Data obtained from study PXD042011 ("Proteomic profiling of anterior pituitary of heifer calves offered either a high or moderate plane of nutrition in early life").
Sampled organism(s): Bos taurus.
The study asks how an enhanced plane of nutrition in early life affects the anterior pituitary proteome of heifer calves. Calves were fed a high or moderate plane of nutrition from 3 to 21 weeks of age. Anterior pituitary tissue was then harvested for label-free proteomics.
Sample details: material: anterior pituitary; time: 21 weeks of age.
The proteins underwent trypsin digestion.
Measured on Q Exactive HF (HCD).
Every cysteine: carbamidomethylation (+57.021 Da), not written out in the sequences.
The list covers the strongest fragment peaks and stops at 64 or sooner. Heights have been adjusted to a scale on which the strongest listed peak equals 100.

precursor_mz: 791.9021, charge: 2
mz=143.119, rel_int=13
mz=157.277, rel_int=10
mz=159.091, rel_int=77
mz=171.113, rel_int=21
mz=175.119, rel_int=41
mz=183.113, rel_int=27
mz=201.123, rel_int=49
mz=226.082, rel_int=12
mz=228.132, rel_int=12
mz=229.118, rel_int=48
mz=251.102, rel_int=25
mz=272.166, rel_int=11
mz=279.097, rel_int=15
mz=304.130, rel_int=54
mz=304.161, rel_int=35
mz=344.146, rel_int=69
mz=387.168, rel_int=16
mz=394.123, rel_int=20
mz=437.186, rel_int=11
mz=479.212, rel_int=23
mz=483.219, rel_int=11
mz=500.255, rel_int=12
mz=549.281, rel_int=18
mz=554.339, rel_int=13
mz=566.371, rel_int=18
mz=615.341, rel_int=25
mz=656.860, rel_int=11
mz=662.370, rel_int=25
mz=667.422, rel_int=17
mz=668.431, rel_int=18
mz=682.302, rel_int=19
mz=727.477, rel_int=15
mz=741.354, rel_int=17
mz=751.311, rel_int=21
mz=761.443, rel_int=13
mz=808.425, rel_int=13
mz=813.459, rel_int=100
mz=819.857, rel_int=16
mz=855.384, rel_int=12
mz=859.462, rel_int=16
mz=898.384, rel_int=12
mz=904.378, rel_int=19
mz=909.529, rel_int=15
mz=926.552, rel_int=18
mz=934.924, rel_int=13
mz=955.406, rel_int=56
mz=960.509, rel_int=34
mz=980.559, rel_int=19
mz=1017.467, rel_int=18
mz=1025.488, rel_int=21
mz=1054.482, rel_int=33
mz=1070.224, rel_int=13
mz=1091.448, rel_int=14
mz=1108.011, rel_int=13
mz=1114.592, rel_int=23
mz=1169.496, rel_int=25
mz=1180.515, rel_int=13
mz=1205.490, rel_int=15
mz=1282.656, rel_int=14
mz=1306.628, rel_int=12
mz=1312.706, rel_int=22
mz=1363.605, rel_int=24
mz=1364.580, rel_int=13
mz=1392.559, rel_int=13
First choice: YLCSVTMLPLTER
Probability: 90%
Modifications: only the fixed ones
Calculated monoisotopic mass: 1581.7895 Da
Share of listed intensity explained: 13%
Cleavages seen: 8 of 12
Protein: Nucleoporin 210 (NUP210, F1MPW7)
Organism: Bos taurus
Neutral mass: 1581.790 Da
Order not shown by the fragments: Y1-L2, S4-V5, P9-T11
Fragment matches: 175.119 [y1] | 304.161 [y2] | 437.186 [b3] | 615.341 [y5] | 855.384 [b7] | 859.462 [y7] | 960.509 [y8] | 1306.628 [y11]